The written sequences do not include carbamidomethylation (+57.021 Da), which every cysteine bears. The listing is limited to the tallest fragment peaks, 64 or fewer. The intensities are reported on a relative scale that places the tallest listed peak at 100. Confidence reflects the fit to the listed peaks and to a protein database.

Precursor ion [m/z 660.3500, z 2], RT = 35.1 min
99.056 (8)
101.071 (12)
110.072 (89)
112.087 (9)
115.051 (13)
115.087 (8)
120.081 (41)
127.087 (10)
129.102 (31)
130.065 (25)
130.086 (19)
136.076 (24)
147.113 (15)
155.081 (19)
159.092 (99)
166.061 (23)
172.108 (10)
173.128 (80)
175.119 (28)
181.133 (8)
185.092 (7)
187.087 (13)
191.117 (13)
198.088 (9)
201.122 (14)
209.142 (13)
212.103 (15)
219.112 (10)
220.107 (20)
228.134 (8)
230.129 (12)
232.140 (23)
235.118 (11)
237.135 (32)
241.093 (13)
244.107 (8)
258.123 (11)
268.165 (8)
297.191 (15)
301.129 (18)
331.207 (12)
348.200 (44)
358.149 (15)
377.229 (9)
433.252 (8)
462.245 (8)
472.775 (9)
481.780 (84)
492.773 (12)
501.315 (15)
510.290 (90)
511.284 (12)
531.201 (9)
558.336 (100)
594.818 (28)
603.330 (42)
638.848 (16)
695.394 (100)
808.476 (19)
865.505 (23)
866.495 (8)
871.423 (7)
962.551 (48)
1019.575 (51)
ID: [Carbamyl]-AWGPGLHGGIVGR
Match confidence: near certain
Not ruled out: none found
Chemical formula: C59H90N20O15; Calculated monoisotopic mass: 1318.6895 Da; Precursor mass error: -3.0 ppm; Intensity explained: 64%; Backbone bonds with an ion: 11 of 12; From protein: Filamin-B (FLNB, O75369); Location: 554-566; Observed mass: 1318.685 Da; Stretches of unproven order: G9-I10
Peak identities:
175.119,y1
232.140,y2
331.207,y3
501.315,y5
558.336,y6
695.394,y7
348.200,y7²⁺
808.476,y8
865.505,y9
433.252,y9²⁺
962.551,y10
481.780,y10²⁺
1019.575,y11
510.290,y11²⁺
603.330,y12²⁺
115.051,b1
301.129,b2
358.149,b3
594.818,y12-NH3²⁺
127.087,int. GP-CO
155.081,int. GP
212.103,int. GPG
228.134,int. GGI
244.107,int. WG
268.165,int. PGL
462.245,int. PGLHG
110.072,immonium H
112.087,immonium R-NH3
159.092,immonium W

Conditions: Sample species: Homo sapiens. The sample: material: lung tissue; clinical group: adjacent non-tumor lung; method: label-free LC-MS/MS, Q Exactive, basic reversed-phase fractionation; fraction: bRPLC fraction 03. Proteins were digested with trypsin. Fragmentation | HCD.